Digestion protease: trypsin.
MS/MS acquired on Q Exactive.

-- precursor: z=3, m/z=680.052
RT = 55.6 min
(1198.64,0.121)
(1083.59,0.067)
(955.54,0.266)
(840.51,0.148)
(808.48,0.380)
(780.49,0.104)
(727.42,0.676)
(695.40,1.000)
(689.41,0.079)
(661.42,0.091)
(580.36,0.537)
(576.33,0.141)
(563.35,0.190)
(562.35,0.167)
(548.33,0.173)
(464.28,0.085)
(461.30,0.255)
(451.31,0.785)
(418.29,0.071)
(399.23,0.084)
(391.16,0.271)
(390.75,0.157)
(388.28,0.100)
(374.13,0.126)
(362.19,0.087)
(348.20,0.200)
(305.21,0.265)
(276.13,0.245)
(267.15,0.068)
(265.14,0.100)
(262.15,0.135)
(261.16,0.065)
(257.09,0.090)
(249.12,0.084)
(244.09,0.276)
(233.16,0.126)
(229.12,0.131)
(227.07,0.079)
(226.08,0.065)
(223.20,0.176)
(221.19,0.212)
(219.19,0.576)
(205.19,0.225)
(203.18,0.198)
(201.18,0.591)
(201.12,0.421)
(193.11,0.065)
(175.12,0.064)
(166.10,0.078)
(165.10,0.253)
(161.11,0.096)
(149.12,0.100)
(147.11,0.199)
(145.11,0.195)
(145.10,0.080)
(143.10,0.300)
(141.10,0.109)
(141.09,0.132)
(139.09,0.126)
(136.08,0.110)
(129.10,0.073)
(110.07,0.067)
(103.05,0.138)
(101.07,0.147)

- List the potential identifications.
  FK(itraq8)DIFQEIFDK(itraq8)
Reliability: fairly confident, 95%

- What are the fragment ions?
  101.07 (imm. Q); 305.21 (cleaved tag); 348.20 (b3^2); 451.31 (y1); 548.33 (y2-H2O); 563.35 (b2-NH3); 695.40 (b3); 808.48 (b4); 955.54 (b5); 1083.59 (b6)

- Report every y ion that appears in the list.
  y1.

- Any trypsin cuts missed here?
  missed=1; after K2.

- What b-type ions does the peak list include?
  b3, b4, b5 and b6.